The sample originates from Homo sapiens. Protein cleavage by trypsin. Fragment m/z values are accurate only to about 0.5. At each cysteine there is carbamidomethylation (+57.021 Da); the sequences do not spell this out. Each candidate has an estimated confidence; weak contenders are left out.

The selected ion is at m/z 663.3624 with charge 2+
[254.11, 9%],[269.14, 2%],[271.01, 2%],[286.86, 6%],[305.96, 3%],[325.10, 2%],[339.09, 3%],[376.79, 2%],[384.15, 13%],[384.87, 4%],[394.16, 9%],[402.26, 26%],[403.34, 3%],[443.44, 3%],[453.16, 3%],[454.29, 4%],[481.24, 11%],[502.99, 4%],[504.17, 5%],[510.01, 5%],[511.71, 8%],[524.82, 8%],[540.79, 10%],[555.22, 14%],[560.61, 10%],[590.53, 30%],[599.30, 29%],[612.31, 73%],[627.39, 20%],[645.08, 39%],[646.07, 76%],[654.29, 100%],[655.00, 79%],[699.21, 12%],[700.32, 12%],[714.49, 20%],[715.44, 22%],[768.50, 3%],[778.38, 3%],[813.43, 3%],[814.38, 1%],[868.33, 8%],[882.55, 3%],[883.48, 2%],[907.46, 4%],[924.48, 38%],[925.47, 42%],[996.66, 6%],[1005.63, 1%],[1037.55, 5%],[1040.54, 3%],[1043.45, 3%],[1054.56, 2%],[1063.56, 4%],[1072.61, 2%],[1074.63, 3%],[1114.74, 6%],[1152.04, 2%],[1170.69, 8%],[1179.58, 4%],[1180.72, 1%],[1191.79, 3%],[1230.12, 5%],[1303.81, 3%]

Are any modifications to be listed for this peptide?
No.

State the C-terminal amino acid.
Lysine, K.

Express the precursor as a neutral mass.
1324.710 Da, calculated as (m/z − 1.00728) × 2.

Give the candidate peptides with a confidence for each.
1) RPATADSPKPSAK - firm

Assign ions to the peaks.
m/z 654.29: prec-H2O++
m/z 612.31: b6
m/z 924.48: b9
m/z 590.53: b12++
m/z 402.26: y4
m/z 627.39: y6
m/z 714.49: y7
m/z 384.15: y4-H2O
m/z 699.21: b7
m/z 254.11: b2
m/z 1179.58: b12
m/z 907.46: b9-NH3
m/z 882.55: y9-H2O
m/z 403.34: y4 iso1
m/z 778.38: b8-H2O
m/z 1054.56: y11-H2O
m/z 1072.61: y11
m/z 325.10: b3
m/z 1180.72: b12 iso1

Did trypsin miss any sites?
There are none.

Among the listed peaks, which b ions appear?
b2, b3, b6, b7, b9 and b12.

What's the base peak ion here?
It is prec-H2O++ at m/z 654.29: the whole peptide after loss of water.

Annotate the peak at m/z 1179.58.
Identity of m/z 1179.58: b12 - the first 12 residues (RPATADSPKPSA), charge 1+.